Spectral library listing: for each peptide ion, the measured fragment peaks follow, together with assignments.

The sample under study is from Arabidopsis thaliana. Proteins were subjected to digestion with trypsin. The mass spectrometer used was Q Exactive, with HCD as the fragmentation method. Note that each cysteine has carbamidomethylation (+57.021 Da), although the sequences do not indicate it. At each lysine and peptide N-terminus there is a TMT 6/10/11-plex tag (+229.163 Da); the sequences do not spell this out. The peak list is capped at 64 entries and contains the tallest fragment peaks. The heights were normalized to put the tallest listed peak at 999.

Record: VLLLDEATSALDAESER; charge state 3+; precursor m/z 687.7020
```text
  (102.054 | 123) [Imm-E]
  (120.081 | 229)
  (136.074 | 101)
  (149.887 | 237)
  (171.075 | 108)
  (174.053 | 82)
  (175.119 | 220) [y1]
  (183.149 | 194)
  (211.142 | 73)
  (229.118 | 174) [internal-LD]
  (230.170 | 269) [intact tag]
  (245.076 | 269) [internal-DE]
  (248.178 | 77)
  (329.236 | 122) [b1]
  (341.190 | 93)
  (376.276 | 372)
  (391.194 | 173) [y3]
  (392.259 | 100)
  (442.321 | 251) [b2]
  (456.779 | 116)
  (473.324 | 74)
  (491.303 | 73)
  (520.235 | 175) [y4]
  (539.334 | 91)
  (555.406 | 766) [b3]
  (558.306 | 72)
  (568.327 | 111)
  (577.333 | 90)
  (584.322 | 389)
  (591.272 | 473) [y5]
  (619.353 | 129)
  (627.390 | 163)
  (631.405 | 218)
  (632.396 | 81)
  (645.408 | 90)
  (668.491 | 522) [b4]
  (678.843 | 75)
  (705.381 | 159)
  (706.290 | 595)
  (732.444 | 93)
  (783.517 | 999) [b5]
  (819.383 | 583) [y7]
  (842.471 | 97)
  (843.479 | 205)
  (884.513 | 96)
  (890.423 | 385) [y8]
  (902.513 | 149)
  (912.560 | 654) [b6]
  (933.495 | 155)
  (934.479 | 103)
  (955.517 | 121)
  (956.570 | 90)
  (977.453 | 469) [y9]
  (983.597 | 242) [b7]
  (1015.572 | 78)
  (1030.485 | 75)
  (1047.535 | 76)
  (1078.493 | 252) [y10]
  (1079.521 | 145)
  (1144.621 | 138)
  (1217.553 | 85)
  (1218.574 | 77)
  (1219.589 | 82)
  (1927.185 | 81)
```
Confidence: 99%

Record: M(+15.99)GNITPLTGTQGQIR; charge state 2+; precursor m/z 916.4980
```text
  (173.459 | 19)
  (175.119 | 38) [y1]
  (230.170 | 52) [intact tag]
  (285.210 | 16)
  (313.207 | 20)
  (377.204 | 17) [b1]
  (430.260 | 23)
  (456.276 | 15)
  (484.272 | 41) [b3-CH4SO]
  (548.269 | 16) [b3]
  (569.361 | 35)
  (597.355 | 59) [b4-CH4SO]
  (601.344 | 10) [y5]
  (633.359 | 12) [a4]
  (654.379 | 22)
  (661.355 | 13) [b4]
  (670.406 | 16)
  (698.403 | 95) [b5-CH4SO]
  (759.409 | 31) [y7]
  (760.428 | 25)
  (762.403 | 26) [b5]
  (843.427 | 11) [y8-NH3]
  (848.978 | 29)
  (849.475 | 35)
  (860.458 | 22) [y8]
  (862.487 | 71)
  (873.525 | 19)
  (875.496 | 21)
  (875.989 | 64)
  (884.002 | 57)
  (884.499 | 999) [parent-CH4SO 2+]
  (907.990 | 12) [parent-NH3 2+]
  (908.534 | 24) [b7-CH4SO]
  (908.983 | 24)
  (1009.586 | 12) [b8-CH4SO]
  (1053.554 | 12) [y10-NH3]
  (1070.595 | 188) [y10]
  (1127.603 | 21)
  (1167.649 | 11) [b10-CH4SO]
  (1171.642 | 68) [y11]
  (1284.720 | 23) [y12]
  (1398.755 | 13) [y13]
  (1455.786 | 49) [y14]
  (1538.817 | 21)
  (1539.850 | 17)
  (1593.864 | 13)
  (1609.853 | 23)
  (1610.860 | 55)
```
Confidence: 99%

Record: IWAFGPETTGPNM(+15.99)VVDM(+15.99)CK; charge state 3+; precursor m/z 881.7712
```text
  (155.080 | 75) [internal-GP]
  (173.455 | 171)
  (212.102 | 215) [internal-PN]
  (227.103 | 133) [internal-PE]
  (230.170 | 400) [intact tag]
  (269.125 | 154) [internal-GPN]
  (284.122 | 86) [internal-GPE]
  (310.137 | 102)
  (315.258 | 122) [a1]
  (343.253 | 348) [b1]
  (359.139 | 172) [internal-PNM(+15.99)]
  (376.274 | 341) [y1]
  (416.159 | 118) [internal-GPNM(+15.99)]
  (451.226 | 75)
  (458.205 | 93) [internal-PNM(+15.99)V]
  (529.333 | 344) [b2]
  (536.306 | 425) [y2]
  (572.377 | 66) [a3]
  (598.813 | 67)
  (600.371 | 771) [b3]
  (619.341 | 410) [y3-CH4SO]
  (645.825 | 112) [y9-CH4SO 2+]
  (677.817 | 75) [y9 2+]
  (683.340 | 289) [y3]
  (719.436 | 86)
  (733.371 | 66)
  (734.369 | 999) [y4-CH4SO]
  (747.441 | 811) [b4]
  (749.431 | 68)
  (792.407 | 69)
  (793.400 | 76)
  (798.368 | 719) [y4]
  (804.461 | 962) [b5]
  (806.446 | 119)
  (815.407 | 126)
  (815.898 | 109)
  (819.428 | 74)
  (824.407 | 123)
  (824.919 | 110)
  (833.437 | 821) [y5-CH4SO]
  (843.415 | 82)
  (897.437 | 750) [y5]
  (932.508 | 270) [y6-CH4SO]
  (933.491 | 123)
  (934.496 | 127)
  (996.504 | 266) [y6]
  (1002.558 | 135) [a7]
  (1015.531 | 108)
  (1030.555 | 578) [b7]
  (1079.532 | 104)
  (1080.522 | 65)
  (1087.586 | 77)
  (1089.573 | 130)
  (1103.589 | 111)
  (1113.581 | 91)
  (1131.602 | 344) [b8]
  (1188.620 | 103)
  (1214.627 | 201)
  (1215.647 | 121)
  (1226.631 | 73)
  (1232.654 | 313) [b9]
  (1271.638 | 95)
  (1289.674 | 330) [b10]
  (1347.652 | 70) [y10-CH4SO]
```
Confidence: 99%

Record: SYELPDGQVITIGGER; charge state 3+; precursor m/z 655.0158
```text
  (120.080 | 93)
  (136.075 | 60) [Imm-Y]
  (158.092 | 37) [y1-NH3]
  (159.091 | 40)
  (173.442 | 85)
  (173.462 | 157)
  (174.053 | 42)
  (175.118 | 140) [y1]
  (185.091 | 47) [internal-PD-CO]
  (186.087 | 54) [internal-GQ]
  (213.087 | 195) [internal-PD]
  (215.138 | 37) [internal-IT]
  (230.169 | 134) [intact tag]
  (233.127 | 57)
  (248.179 | 78)
  (261.120 | 46)
  (269.123 | 84)
  (270.107 | 87) [internal-PDG]
  (287.134 | 171) [y2-NH3]
  (288.201 | 76)
  (317.202 | 41) [b1]
  (376.278 | 102)
  (380.155 | 66)
  (398.165 | 180) [internal-PDGQ]
  (401.173 | 63) [y4-NH3]
  (418.203 | 228) [y4]
  (472.295 | 66)
  (480.266 | 59) [b2]
  (515.247 | 39)
  (531.288 | 185) [y5]
  (534.642 | 61)
  (543.329 | 157)
  (544.340 | 39)
  (581.308 | 70) [a3]
  (609.307 | 662) [b3]
  (614.329 | 63) [y6-H2O]
  (632.336 | 494) [y6]
  (645.337 | 41)
  (694.392 | 97) [a4]
  (703.382 | 36)
  (704.378 | 39) [b4-H2O]
  (712.849 | 34)
  (722.241 | 41)
  (722.391 | 999) [b4]
  (744.400 | 60)
  (745.418 | 633) [y7]
  (816.401 | 89)
  (844.491 | 253) [y8]
  (845.482 | 105)
  (904.481 | 51)
  (907.453 | 50)
  (918.483 | 41)
  (931.430 | 70)
  (934.474 | 155) [b6]
  (972.537 | 35) [y9]
  (991.489 | 102) [b7]
  (1004.516 | 194)
  (1008.527 | 35)
  (1028.481 | 90)
  (1029.536 | 89)
  (1091.560 | 45) [a8]
  (1119.548 | 249) [b8]
  (1144.559 | 41)
  (1218.601 | 47)
```
Confidence: 99%

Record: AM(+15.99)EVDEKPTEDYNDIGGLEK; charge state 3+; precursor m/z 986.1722
```text
  (107.239 | 43)
  (173.443 | 68)
  (173.463 | 78)
  (230.170 | 302) [intact tag]
  (248.178 | 42)
  (273.210 | 51) [a1]
  (301.205 | 78) [b1]
  (376.274 | 124) [y1]
  (473.325 | 60)
  (487.301 | 46) [y2-H2O]
  (495.309 | 166)
  (505.315 | 50) [y2]
  (513.283 | 43) [b3-CH4SO]
  (607.338 | 90)
  (618.403 | 36) [y3]
  (639.344 | 60) [b7 2+]
  (675.415 | 50) [y4]
  (727.380 | 148) [b5-CH4SO]
  (732.443 | 245) [y5]
  (770.912 | 43)
  (791.370 | 59) [b5]
  (802.908 | 36) [b10 2+]
  (828.424 | 274)
  (845.533 | 211) [y6]
  (846.526 | 95)
  (856.418 | 69) [b6-CH4SO]
  (860.428 | 131) [b11 2+]
  (909.966 | 44)
  (933.458 | 49) [b12-NH3 2+]
  (936.157 | 67)
  (950.495 | 41)
  (959.172 | 164)
  (959.823 | 45)
  (960.548 | 47) [y7]
  (964.520 | 160)
  (964.834 | 999) [parent-CH4SO 3+]
  (967.491 | 50)
  (980.166 | 64) [parent-H2O 3+]
  (999.480 | 35)
  (1019.045 | 67) [y14 2+]
  (1023.975 | 36)
  (1024.493 | 208)
  (1056.500 | 141) [b14 2+]
  (1056.988 | 88)
  (1074.590 | 47) [y8]
  (1081.047 | 43)
  (1081.545 | 65)
  (1083.567 | 143) [y15 2+]
  (1141.069 | 41) [y16 2+]
  (1170.543 | 37)
  (1237.661 | 114) [y9]
  (1296.650 | 42)
  (1332.670 | 64)
  (1359.686 | 66)
  (1360.172 | 55)
  (1367.684 | 75)
  (1368.207 | 122)
  (1368.708 | 231)
  (1369.193 | 224)
  (1392.177 | 49)
  (1400.191 | 96)
  (1477.786 | 130)
  (1499.776 | 75)
  (1929.627 | 53)
```
Confidence: 99%